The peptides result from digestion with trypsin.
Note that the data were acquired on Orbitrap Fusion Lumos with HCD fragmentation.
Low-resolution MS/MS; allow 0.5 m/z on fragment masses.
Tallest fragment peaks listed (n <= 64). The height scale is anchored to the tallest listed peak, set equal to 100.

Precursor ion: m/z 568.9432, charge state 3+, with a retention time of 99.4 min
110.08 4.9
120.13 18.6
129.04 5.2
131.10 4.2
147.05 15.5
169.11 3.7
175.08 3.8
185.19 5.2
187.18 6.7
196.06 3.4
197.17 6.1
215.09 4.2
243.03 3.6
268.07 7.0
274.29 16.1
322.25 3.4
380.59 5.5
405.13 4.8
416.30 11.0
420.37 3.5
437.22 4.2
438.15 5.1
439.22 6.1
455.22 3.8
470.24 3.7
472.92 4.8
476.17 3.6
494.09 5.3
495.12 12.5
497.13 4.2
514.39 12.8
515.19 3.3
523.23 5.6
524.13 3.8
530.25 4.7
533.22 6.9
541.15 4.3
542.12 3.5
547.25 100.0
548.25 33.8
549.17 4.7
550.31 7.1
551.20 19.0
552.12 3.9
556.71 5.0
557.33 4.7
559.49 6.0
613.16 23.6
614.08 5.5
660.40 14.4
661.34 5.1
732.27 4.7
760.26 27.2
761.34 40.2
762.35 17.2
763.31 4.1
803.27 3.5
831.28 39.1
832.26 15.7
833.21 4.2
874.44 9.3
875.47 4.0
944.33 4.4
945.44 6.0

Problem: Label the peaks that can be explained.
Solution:
mz,ion
175.08,y1
322.25,y2
547.25,y4
274.29,y4^2
660.40,y5
761.34,y6
874.44,y7
945.44,y8
613.16,b5
760.26,b6
831.28,b7
416.30,b7^2
944.33,b8
523.23,b9^2
530.25,y4-17
514.39,b9-18^2
120.13,imm F
548.25,y4 isotope
614.08,b5 isotope
661.34,y5 isotope
762.35,y6 isotope
832.26,b7 isotope
875.47,y7 isotope

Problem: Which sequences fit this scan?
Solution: {"HC[+57.0215]EDAFALTIPQFR": "99%"}

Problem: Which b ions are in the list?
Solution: b5, b6, b7, b8 and b9.